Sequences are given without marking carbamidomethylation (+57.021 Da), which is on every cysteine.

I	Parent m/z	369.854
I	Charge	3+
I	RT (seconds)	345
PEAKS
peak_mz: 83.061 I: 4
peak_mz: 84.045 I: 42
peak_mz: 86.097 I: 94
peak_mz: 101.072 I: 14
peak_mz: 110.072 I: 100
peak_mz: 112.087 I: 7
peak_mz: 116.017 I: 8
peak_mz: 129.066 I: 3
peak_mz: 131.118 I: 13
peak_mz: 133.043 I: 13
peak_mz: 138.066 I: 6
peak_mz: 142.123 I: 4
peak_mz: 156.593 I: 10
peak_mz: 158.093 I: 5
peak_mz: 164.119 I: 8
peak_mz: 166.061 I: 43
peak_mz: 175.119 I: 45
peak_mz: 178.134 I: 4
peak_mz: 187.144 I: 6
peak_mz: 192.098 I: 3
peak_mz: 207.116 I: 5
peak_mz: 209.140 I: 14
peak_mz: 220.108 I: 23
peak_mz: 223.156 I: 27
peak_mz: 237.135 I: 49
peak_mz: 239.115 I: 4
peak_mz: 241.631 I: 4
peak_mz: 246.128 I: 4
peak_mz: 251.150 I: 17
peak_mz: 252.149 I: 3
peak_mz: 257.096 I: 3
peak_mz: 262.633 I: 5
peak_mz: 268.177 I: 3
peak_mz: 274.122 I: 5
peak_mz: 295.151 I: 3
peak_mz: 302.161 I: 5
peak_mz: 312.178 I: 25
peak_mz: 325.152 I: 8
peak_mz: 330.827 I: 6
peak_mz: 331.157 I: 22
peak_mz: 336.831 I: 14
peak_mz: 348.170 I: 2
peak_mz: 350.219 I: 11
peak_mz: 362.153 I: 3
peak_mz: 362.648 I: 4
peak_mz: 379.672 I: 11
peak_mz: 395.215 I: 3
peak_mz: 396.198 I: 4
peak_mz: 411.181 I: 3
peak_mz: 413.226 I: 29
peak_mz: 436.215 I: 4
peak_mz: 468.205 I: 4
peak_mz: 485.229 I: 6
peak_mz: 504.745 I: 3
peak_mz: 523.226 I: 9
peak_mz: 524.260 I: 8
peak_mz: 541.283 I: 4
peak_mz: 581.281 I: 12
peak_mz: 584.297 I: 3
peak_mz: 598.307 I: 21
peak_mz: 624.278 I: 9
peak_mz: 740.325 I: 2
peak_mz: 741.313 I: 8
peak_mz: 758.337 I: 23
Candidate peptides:
1) VHICGQTHR (prob. 99%)
Calculated mass: 1106.5403 Da
Matched intensity: 76%
From protein: Myoferlin (Myof, Q69ZN7)
Protein positions: 222-230
Order not shown by the fragments: none
Ions assigned:
84.045	imm. Q-NH3
86.097	imm. L/I
101.072	imm. Q
110.072	imm. H
112.087	imm. R-NH3
133.043	imm. C(cam)
156.593	y2++
158.093	y1-NH3
175.119	y1
207.116	y3++
209.140	a2
223.156	int HI-CO
237.135	b2
239.115	int TH
246.128	int IC-CO
251.150	int HI
262.633	y4-NH3++
274.122	int IC
295.151	y2-NH3
312.178	y2
336.831	y8+++
348.170	b6++
350.219	b3
379.672	y6++
395.215	y3-H2O
396.198	y3-NH3
411.181	int HIC
413.226	y3
436.215	y7++
468.205	int HICG
504.745	y8++
524.260	y4-NH3
541.283	y4
581.281	y5-NH3
598.307	y5
740.325	y6-H2O
741.313	y6-NH3
758.337	y6

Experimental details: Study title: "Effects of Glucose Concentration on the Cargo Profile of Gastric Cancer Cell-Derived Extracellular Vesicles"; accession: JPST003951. Organism(s): Mus musculus. Experimental condition: strain: GAN-KP gastric cancer cells; material: extracellular vesicles from conditioned medium. Proteins were cut into peptides with trypsin. The instrument in this experiment was Q Exactive.